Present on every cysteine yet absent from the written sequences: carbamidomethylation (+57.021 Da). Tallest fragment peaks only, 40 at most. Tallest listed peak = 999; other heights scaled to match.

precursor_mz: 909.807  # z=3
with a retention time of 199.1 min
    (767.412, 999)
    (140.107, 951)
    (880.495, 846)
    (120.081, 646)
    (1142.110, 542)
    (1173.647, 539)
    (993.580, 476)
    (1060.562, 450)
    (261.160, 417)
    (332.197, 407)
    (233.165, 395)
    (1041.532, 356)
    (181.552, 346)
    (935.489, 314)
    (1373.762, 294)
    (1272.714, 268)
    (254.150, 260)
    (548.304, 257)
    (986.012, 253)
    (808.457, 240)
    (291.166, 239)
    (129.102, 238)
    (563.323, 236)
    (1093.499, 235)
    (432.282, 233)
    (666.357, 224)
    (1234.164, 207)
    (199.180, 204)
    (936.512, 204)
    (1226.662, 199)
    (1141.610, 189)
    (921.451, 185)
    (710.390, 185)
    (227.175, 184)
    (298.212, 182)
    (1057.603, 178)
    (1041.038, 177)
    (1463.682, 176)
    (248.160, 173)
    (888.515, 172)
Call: LIASYCNVGDIEGASK[Propionyl]ILGFMK[Propionyl]TK (strong, 90%)
Modifications: propionylation on K16 and propionylation on K22
Elemental formula: C122H199N29O37S2
Monoisotopic mass: 2726.4023 Da
Bonds covered: 13 of 23
Protein's organism: Homo sapiens
Precursor neutral mass: 2726.399 Da
Residues the ladder does not order: S4-Y5, C6-V8, G9-D10, I11-A14, S15-K16, T23-K24
Assignments: y6 = 767.412 | y7 = 880.495 | F immonium = 120.081 | y8 = 993.580 | b5 = 548.304 | y1-H2O = 129.102 | y4 = 563.323 | b10 = 1093.499 | y3 = 432.282 | a2 = 199.180 | b8 = 921.451 | y5 = 710.390 | b2 = 227.175 | b3 = 298.212 | b14 = 1463.682 | y2 = 248.160

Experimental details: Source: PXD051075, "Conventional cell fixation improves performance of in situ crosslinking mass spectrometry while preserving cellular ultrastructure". The study covers Escherichia coli and Homo sapiens. Sample details: strain: A549; material: cells; treatment: 4% formaldehyde fixation; dose: 1 mM labeling reagent; time: 30 min labeling; medium: Ham's F-12K with 10% FBS. Proteins were digested with trypsin. Fragmentation: HCD; instrument: Orbitrap Eclipse.